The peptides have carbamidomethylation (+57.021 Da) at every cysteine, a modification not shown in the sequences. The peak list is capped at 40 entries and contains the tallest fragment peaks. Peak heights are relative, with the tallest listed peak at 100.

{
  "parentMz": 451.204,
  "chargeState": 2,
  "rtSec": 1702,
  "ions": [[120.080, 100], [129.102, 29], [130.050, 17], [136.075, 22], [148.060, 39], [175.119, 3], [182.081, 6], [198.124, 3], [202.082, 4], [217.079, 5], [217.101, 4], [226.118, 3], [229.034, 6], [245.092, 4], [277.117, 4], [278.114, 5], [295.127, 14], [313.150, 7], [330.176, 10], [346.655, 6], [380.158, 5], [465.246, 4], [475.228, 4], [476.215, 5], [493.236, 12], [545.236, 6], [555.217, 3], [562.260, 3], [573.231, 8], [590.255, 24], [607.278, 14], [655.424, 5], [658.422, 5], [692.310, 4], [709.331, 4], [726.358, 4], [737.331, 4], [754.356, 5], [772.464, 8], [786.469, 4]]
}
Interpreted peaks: 148.060 = y1 | 295.127 = y2 | 330.176 = b3 | 493.236 = b4 | 607.278 = b5 | 754.356 = b6 | 130.050 = y1-H2O | 277.117 = y2-H2O | 555.217 = y4-NH3 | 198.124 = b2-H2O | 313.150 = b3-NH3 | 475.228 = b4-H2O | 476.215 = b4-NH3 | 590.255 = b5-NH3 | 737.331 = b6-NH3 | 465.246 = a4 | 726.358 = a6 | 202.082 = int(SN) | 278.114 = int(NY) | 120.080 = imm(F) | 136.075 = imm(Y)
Sequence: KSNYNFE
Match confidence: 99%
Chemical formula: C40H56N10O14
Monoisotopic mass: 900.3977 Da
Matched intensity: 72%
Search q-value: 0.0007
Source protein: GTP-binding nuclear protein Ran (RAN, P62826)
Protein positions: 152-158
Species: Homo sapiens
Precursor neutral mass: 900.393 Da
Order taken from the database: K1-N3

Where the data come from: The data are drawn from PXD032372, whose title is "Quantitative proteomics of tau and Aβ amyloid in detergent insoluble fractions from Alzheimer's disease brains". Biological source: Homo sapiens. The sample: material: frontal cortex; clinical group: Alzheimer's disease. Digestion protease: Lys-N. Mass spectrometer: Orbitrap Eclipse. Fragmentation method: HCD.